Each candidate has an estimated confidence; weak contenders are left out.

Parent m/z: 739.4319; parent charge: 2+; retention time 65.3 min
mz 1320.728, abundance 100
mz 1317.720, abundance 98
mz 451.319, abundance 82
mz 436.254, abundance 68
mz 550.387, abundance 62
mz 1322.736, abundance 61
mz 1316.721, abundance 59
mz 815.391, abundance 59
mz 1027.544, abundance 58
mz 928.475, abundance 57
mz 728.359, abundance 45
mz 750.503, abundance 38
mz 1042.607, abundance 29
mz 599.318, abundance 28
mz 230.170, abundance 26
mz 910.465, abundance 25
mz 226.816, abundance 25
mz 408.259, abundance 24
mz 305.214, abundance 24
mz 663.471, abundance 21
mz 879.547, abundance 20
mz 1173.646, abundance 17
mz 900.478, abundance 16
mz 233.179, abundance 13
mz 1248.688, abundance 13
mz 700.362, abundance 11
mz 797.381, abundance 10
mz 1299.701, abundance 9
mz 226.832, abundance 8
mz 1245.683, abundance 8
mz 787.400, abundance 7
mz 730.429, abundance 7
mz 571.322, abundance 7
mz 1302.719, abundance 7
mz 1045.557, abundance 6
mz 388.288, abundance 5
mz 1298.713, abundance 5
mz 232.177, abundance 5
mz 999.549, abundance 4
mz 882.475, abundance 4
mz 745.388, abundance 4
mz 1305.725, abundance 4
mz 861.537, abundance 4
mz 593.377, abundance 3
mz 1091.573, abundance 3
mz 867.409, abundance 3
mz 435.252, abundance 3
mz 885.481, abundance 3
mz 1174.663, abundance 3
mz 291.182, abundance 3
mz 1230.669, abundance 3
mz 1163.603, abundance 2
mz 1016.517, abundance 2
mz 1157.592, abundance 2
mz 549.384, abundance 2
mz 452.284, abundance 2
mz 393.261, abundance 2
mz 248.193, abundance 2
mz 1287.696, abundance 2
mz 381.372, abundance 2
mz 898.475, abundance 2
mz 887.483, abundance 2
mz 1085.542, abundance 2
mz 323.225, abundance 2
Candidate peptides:
  (+304.21)-MYESIVK(+304.21) 99%
PTMs: a TMTpro tag on the N-terminus and a TMTpro tag on K7
Calculated monoisotopic mass: 1476.8507 Da
Share of listed intensity explained: 57%
Backbone bonds with an ion: 6 of 6
Protein match: DNA-directed RNA polymerase subunit beta (rpoB, Q6MJ09)
Protein positions: 1341-1347
Precursor neutral mass: 1476.849 Da
Order taken from the database: none
What each peak is: 305.214 whole tag, 408.259 a1, 436.254 b1, 451.319 y1, 550.387 y2, 571.322 a2, 599.318 b2, 663.471 y3, 700.362 a3, 728.359 b3, 730.429 prec-H2O^2, 750.503 y4, 787.400 a4, 797.381 b4-H2O, 815.391 b4, 861.537 y5-H2O, 879.547 y5, 900.478 a5, 910.465 b5-H2O, 928.475 b5, 999.549 a6, 1027.544 b6, 1042.607 y6

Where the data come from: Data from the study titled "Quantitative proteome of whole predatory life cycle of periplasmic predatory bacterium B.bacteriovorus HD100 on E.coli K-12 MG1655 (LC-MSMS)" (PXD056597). The origin of the sample is Bdellovibrio bacteriovorus HD100. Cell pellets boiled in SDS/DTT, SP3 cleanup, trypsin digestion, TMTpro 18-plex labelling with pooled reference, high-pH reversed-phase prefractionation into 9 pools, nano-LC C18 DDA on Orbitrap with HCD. Sample conditions: strain: HD100 and K-12 MG1655; material: cell pellet; genotype: wild type; medium: Ca/HEPES buffer. Peptides were produced with trypsin as the protease. Instrument of acquisition: Orbitrap Fusion Lumos.